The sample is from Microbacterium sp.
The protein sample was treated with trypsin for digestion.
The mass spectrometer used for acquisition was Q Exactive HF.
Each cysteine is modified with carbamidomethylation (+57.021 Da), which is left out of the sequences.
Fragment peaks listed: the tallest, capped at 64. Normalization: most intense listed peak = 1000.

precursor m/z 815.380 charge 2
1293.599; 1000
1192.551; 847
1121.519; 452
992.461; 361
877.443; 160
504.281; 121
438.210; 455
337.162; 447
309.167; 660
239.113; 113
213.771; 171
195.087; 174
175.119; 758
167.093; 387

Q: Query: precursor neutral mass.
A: It is 1628.745 Da, since (m/z − 1.00728) × 2 gives that value.

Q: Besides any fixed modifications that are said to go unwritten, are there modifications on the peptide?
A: Negative.

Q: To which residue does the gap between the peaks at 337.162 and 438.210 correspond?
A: A residue mass of 101.048, that of threonine (T), matches the observed gap of 101.048.

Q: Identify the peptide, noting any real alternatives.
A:
* AAGHTAEDMLETLDR | confident

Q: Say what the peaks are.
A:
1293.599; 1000 [y11+]
1192.551; 847 [y10+]
1121.519; 452 [y9+]
992.461; 361 [y8+]
877.443; 160 [y7+]
504.281; 121 [y4+]
438.210; 455 [b5+]
337.162; 447 [b4+]
309.167; 660 [a4+]
239.113; 113 [int(HT)]
213.771; 171 [unassigned]
195.087; 174 [int(GH)]
175.119; 758 [y1+]
167.093; 387 [int(GH-CO)]

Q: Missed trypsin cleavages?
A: No missed sites.

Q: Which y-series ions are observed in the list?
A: y1, y4, y7, y8, y9, y10 and y11.